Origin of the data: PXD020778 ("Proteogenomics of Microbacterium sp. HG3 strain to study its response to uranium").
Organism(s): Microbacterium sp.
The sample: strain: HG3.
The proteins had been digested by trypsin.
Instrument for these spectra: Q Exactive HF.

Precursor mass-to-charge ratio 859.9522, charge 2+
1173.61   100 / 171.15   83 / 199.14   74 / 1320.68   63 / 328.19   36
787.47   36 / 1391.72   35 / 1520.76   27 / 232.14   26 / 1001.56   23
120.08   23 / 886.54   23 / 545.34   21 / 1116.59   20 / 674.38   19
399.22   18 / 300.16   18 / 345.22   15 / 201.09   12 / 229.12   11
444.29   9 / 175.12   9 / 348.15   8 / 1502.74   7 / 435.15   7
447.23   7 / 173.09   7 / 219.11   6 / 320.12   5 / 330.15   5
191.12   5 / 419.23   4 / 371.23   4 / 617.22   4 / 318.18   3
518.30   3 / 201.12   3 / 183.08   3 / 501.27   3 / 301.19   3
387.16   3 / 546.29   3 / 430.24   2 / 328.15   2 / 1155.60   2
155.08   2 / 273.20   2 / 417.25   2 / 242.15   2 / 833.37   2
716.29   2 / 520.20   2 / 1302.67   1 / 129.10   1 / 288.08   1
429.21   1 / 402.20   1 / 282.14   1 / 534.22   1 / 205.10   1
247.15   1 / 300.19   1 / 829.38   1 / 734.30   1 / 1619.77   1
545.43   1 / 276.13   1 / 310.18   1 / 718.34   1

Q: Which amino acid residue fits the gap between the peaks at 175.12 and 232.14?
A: With a residue mass of 57.02, glycine (G) matches the gap of 57.02.

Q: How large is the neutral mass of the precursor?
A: Subtract 1.00728 from the m/z and multiply the result by 2: 1717.890 Da.

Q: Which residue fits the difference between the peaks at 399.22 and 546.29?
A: gap=147.07; residue=phenylalanine (F); residue mass=147.07

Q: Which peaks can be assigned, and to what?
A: 175.12 y1; 232.14 y2; 345.22 y3; 444.29 y4; 545.34 y5; 674.38 y6; 787.47 y7; 886.54 y8; 1001.56 y9; 1116.59 y10; 1173.61 y11; 1320.68 y12; 1391.72 y13; 1520.76 y14; 199.14 b2; 328.19 b3; 399.22 b4; 546.29 b5; 718.34 b7; 833.37 b8; 1155.60 y11-H2O; 1302.67 y12-H2O; 1502.74 y14-H2O; 310.18 b3-H2O; 171.15 a2; 300.19 a3; 371.23 a4; 518.30 a5; 173.09 internal EA-CO; 183.08 internal EA-H2O; 191.12 internal AF-CO; 201.09 internal EA; 201.12 internal TV; 205.10 internal FG; 219.11 internal AF; 229.12 internal VE; 276.13 internal AFG; 282.14 internal VEA-H2O; 288.08 internal GDD; 300.16 internal VEA; 320.12 internal FGD; 330.15 internal EAF-H2O; 348.15 internal EAF; 435.15 internal FGDD; 447.23 internal VEAF; 120.08 imm. F

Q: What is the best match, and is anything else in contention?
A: VVEAFGDDVLETVIGR (99%)

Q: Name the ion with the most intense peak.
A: m/z 1173.61 corresponds to y11, i.e. the last 11 residues (GDDVLETVIGR), charge 1+.